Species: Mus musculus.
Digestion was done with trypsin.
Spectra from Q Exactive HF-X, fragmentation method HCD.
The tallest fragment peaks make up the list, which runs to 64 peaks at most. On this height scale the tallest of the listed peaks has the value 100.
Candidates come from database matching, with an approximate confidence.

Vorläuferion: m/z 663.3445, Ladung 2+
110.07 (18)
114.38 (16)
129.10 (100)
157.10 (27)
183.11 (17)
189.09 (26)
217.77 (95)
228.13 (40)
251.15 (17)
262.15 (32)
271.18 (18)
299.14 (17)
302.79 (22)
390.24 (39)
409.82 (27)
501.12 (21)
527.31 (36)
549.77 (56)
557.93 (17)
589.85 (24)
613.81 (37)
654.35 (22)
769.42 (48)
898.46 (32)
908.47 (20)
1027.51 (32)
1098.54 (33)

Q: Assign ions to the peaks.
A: y2 +SR = 262.15, y3 +K = 390.24, y4 +H = 527.31, y6 +EL = 769.42, y7 +E = 898.46, y8 +E = 1027.51, y9 +A = 1098.54, y9^2 = 549.77, y11^2 +GA = 613.81, b2 +VG = 157.10, b3 +A = 228.13, a2 = 129.10, parent-H2O^2 = 654.35, immonium H = 110.07

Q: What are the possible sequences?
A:
1) VGAAEEELHKSR 99%

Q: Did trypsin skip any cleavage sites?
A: The sequence shows 1: after K10.

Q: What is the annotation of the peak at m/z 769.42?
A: m/z 769.42 is identified as y6, representing the last 6 residues (ELHKSR), charge 1+.

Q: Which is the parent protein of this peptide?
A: Ribosome-binding protein 1 (Rrbp1, Q99PL5), residues 1359 to 1370.